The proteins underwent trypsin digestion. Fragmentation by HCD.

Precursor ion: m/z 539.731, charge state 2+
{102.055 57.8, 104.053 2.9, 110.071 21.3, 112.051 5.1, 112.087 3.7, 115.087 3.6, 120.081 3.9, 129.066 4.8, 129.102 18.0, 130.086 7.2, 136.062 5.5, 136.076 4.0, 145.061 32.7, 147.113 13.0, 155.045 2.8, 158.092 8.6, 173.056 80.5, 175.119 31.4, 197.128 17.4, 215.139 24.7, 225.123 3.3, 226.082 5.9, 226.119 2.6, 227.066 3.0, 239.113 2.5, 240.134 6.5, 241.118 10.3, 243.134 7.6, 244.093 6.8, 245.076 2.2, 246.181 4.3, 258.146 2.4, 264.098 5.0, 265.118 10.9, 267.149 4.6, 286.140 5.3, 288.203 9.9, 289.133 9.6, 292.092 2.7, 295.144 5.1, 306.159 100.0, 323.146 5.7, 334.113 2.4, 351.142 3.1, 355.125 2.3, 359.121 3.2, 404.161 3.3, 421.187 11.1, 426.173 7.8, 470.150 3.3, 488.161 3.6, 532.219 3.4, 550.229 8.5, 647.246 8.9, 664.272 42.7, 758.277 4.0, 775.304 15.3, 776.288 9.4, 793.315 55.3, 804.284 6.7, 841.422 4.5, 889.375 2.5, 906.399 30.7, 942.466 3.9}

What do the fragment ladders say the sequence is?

Precursor neutral mass is 1077.447 Da (m/z 539.731, charge state 2+).

Start at 19.018 (water plus a proton) and follow the y series from the C-terminus:
y1 175.119: +156.101 = R
y2 306.159: +131.040 = M
y3 421.187: +115.028 = D
y4 550.229: +129.042 = E
y5 664.272: +114.043 = N
y6 793.315: +129.043 = E
y7 906.399: +113.084 = L/I
MH+ exceeds the last y ion by 172.06, corresponding to a gap that could be D + G

b series, read from the N-terminus, starting from a proton (1.007):
b? 173.056: +172.049 = a gap that could be D + G
b? 286.140: +113.084 = L/I

Partial sequence: <172.049>LENEDMR. Any L could be I.

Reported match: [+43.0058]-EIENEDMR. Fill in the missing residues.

172.049: [+43.0058]-E, 172.048 by calculation
Whole peptide: calculated 1077.440 Da, measured 1077.447.

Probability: 99%
Peak annotations:
102.055 imm. E
104.053 imm. M
112.087 imm. R-NH3
145.061 a1
158.092 y1-NH3
173.056 b1
175.119 y1
215.139 int. IE-CO
225.123 int. IE-H2O
226.082 int. EN-H2O
227.066 int. ED-H2O
243.134 int. IE
244.093 int. EN
245.076 int. ED
258.146 a2
286.140 b2
289.133 y2-NH3
306.159 y2
359.121 int. NED
404.161 y3-NH3
421.187 y3
488.161 int. ENED
532.219 y4-H2O
550.229 y4
647.246 y5-NH3
664.272 y5
775.304 y6-H2O
776.288 y6-NH3
793.315 y6
889.375 y7-NH3
906.399 y7